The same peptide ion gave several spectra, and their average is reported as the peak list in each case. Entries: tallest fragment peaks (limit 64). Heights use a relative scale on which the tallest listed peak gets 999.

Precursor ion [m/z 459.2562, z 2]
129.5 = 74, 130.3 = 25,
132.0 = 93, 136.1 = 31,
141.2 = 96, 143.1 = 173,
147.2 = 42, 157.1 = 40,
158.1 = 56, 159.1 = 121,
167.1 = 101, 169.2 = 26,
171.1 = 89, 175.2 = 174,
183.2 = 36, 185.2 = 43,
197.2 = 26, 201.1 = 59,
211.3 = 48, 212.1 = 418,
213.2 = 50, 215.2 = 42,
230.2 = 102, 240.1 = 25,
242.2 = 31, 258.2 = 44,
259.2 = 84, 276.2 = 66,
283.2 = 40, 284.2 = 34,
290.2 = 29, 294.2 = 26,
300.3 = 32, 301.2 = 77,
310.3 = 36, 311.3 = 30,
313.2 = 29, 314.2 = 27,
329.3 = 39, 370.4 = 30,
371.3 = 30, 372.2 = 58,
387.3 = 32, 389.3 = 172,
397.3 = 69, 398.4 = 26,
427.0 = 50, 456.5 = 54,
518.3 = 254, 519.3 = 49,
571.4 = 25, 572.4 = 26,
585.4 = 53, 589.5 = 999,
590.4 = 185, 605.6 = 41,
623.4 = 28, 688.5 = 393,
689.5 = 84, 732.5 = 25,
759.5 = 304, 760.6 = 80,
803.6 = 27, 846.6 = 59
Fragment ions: 141.2 (b2-18), 157.1 (y1-18), 158.1 (y1-17), 159.1 (b2), 175.2 (y1), 212.1 (b3-18), 230.2 (b3), 258.2 (y2-18), 259.2 (y2-17), 276.2 (y2), 301.2 (a4), 329.3 (b4), 389.3 (y3), 518.3 (y4), 519.3 (y4+i), 571.4 (y5-18), 572.4 (y5-17), 589.5 (y5), 590.4 (y5+i), 688.5 (y6), 689.5 (y6+i), 759.5 (y7), 760.6 (y7+i), 846.6 (y8)
Call: ASAVAELTR
Confidence: 0.99
Mods: none; Matched intensity: 68%; Bond coverage: 8 of 8

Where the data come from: Species of origin: Zea mays. Fragment ions were generated by HCD. MS2 resolution: low (0.5 m/z tolerance).